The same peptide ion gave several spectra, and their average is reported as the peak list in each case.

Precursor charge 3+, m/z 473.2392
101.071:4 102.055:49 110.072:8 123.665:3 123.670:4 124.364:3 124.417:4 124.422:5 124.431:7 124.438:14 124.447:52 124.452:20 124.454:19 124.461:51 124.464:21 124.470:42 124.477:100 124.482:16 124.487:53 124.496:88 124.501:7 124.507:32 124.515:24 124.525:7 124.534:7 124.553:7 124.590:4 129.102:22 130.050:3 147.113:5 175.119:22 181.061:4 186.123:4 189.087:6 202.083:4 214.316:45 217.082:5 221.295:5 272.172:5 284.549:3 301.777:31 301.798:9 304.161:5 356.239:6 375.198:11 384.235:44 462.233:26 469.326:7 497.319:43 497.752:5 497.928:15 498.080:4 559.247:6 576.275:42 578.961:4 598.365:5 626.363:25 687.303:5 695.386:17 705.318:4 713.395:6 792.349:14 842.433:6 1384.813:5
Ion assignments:
- y1 +R, 175.119
- y2 +E, 304.161
- y3 +A, 375.198
- y4 +S, 462.233
- y5 +N, 576.275
- y6 +E, 705.318
- y7 +S, 792.349
- b3 +[Carbamidomethyl]-RAV, 384.235
- b4 +I, 497.319
- b5 +E, 626.363
- b6 +S, 713.395
- b7 +E, 842.433
- y5-NH3, 559.247
- y6-H2O, 687.303
- b6-H2O, 695.386
- a3, 356.239
- a4, 469.326
- a5, 598.365
- imm E, 102.055
Best match: [Carbamidomethyl]-RAVIESENSAER - 99%
Molecular formula: C56H96N20O23
Monoisotopic mass: 1416.6957 Da
Bond coverage: 9 of 11
Protein match: Small ribosomal subunit protein bS1 (rpsA, P0AG67)
Residues: 171-182
Organism: Escherichia coli
Residues the ladder does not order: R1-V3

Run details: The biological material was derived from Escherichia coli. How were the ions fragmented? By HCD.